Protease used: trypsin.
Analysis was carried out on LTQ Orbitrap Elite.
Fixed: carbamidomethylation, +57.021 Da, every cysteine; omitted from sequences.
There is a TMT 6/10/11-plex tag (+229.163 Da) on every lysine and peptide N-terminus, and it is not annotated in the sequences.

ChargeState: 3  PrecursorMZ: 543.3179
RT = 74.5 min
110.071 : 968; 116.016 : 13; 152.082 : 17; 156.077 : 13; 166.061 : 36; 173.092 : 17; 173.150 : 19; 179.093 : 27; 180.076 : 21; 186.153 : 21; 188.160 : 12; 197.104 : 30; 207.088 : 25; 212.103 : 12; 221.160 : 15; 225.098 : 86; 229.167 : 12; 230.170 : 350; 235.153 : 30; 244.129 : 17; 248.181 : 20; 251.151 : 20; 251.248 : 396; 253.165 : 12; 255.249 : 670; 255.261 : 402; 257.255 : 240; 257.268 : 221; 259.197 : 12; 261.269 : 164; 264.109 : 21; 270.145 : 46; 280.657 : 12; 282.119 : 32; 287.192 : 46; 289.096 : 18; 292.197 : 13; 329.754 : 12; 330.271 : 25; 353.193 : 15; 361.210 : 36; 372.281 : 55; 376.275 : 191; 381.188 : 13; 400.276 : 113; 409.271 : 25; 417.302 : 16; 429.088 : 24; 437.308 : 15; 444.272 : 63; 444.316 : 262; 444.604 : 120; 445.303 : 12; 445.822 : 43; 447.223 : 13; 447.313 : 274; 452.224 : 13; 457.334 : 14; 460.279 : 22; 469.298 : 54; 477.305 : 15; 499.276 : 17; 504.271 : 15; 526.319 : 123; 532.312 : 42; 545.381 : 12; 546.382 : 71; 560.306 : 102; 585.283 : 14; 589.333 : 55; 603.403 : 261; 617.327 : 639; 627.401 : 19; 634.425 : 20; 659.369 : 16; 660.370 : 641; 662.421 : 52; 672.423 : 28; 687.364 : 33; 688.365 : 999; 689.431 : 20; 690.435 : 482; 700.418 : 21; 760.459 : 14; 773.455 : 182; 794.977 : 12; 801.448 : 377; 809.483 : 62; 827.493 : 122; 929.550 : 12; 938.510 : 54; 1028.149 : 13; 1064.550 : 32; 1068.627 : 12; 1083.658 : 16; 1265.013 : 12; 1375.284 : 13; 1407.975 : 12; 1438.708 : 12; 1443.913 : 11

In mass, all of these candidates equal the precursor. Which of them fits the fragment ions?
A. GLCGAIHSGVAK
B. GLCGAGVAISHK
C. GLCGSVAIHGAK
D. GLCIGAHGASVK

(A)
Ion types: b and y; matched: 14 for A, 7 for B, 7 for C and 9 for D.

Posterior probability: 0.99
Assigned peaks:
110.071  Imm-H
197.104  int. HS-CO
207.088  int. HS-H2O
225.098  int. HS
230.170  tag ion
244.129  int. SGV
251.151  int. IH
259.197  a1
264.109  int. HSG-H2O
282.119  int. HSG
287.192  b1
289.096  int. CGA
372.281  a2
376.275  y1
381.188  int. HSGV
400.276  b2
447.313  y2
504.271  b8-H2O 2+
532.312  a3
546.382  y3
560.306  b3
589.333  a4
603.403  y4
617.327  b4
660.370  a5
672.423  y5-H2O
688.365  b5
690.435  y5
773.455  a6
801.448  b6
809.483  y6-H2O
827.493  y6
938.510  b7
1064.550  b9-H2O
1068.627  y9